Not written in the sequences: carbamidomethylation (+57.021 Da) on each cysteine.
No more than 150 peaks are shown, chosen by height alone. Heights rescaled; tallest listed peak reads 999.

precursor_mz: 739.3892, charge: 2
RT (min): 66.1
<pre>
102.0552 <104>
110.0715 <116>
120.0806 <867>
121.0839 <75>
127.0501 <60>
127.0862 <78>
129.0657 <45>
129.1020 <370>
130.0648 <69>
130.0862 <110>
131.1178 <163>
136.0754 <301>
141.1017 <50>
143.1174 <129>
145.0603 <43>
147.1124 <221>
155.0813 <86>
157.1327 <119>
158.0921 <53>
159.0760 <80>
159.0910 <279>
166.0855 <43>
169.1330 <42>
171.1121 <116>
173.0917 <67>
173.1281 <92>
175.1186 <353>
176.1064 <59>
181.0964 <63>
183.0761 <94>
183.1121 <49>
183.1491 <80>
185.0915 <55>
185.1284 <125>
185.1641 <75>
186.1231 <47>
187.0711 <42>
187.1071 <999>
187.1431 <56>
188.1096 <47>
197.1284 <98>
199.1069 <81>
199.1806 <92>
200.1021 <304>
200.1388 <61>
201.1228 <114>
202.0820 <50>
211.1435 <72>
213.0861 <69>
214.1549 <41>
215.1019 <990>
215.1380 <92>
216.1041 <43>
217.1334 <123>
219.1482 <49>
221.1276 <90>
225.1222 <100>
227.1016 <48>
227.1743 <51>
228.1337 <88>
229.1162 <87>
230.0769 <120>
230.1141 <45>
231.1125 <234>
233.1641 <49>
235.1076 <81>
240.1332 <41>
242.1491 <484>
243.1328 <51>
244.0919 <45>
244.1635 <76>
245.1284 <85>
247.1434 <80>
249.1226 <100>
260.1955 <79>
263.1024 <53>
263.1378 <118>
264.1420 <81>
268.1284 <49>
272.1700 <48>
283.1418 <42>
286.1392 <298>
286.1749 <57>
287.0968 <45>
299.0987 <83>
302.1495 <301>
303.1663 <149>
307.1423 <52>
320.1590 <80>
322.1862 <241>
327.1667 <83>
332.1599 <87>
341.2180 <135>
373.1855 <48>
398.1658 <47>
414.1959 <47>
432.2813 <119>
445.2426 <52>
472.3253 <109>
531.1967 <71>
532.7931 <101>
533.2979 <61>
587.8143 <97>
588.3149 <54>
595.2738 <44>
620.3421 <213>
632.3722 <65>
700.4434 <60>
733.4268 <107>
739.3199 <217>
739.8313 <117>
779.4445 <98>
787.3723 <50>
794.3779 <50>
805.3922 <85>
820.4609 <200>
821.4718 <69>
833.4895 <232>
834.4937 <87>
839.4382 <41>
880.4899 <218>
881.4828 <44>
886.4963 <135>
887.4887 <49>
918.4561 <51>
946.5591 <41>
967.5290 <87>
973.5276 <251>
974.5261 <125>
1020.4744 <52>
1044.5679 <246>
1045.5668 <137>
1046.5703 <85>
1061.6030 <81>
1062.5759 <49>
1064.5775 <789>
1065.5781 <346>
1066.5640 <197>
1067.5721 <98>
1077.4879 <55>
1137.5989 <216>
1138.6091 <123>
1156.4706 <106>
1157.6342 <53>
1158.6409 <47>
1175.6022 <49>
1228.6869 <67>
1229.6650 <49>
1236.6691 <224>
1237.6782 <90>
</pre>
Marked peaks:
* 187.1071 = a2
* 215.1019 = b2
* 120.0806 = imm. F
* 1064.5775 = y10
* 129.1020 = y1-H2O
* 1065.5781 = y10 13C
* 286.1392 = b3
* 147.1124 = y1
* 620.3421 = y6
* 820.4609 = y8
* 432.2813 = y4
* 130.0862 = y1-NH3
* 733.4268 = y7
* 532.7931 = y10^2+
* 587.8143 = y11-H2O^2+
* 332.1599 = internal PFS
* 967.5290 = y9
* 260.1955 = y2
* 121.0839 = imm. F 13C
* 821.4718 = y8 13C
* 533.2979 = y10^2+ 13C
* 286.1749 = internal TAL
* 588.3149 = y11-H2O^2+ 13C
* 445.2426 = internal PFSL
* 1175.6022 = y11-NH3
* 268.1284 = b3-H2O
* 373.1855 = internal QPF
* 188.1096 = a2 13C
* 414.1959 = b4
* 216.1041 = b2 13C
Potential peptides:
* DVAQPFSLGMTALK (99%)
Modified residues: none | Monoisotopic mass: 1476.7647 Da | Intensity explained: 36% | Cleavages seen: 10 of 13 | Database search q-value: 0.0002 | From protein: Mesencephalic astrocyte-derived neurotrophic factor homolog (PHATRDRAFT_32237, B7FQL4) | Position in protein: 174-187 | Taxon: Phaeodactylum tricornutum | Measured neutral mass: 1476.764 Da | Order not fixed by the main ion series: D1-V2, G9-M10, T11-A12

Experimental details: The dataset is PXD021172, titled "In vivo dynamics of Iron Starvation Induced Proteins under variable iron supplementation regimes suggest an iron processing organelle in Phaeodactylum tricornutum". The sample was taken from Phaeodactylum tricornutum. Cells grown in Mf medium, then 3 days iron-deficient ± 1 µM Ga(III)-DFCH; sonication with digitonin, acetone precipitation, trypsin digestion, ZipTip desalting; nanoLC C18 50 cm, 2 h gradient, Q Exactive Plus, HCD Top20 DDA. Sample conditions: material: cells. Enzyme: trypsin. The measurements were made on Q Exactive Plus.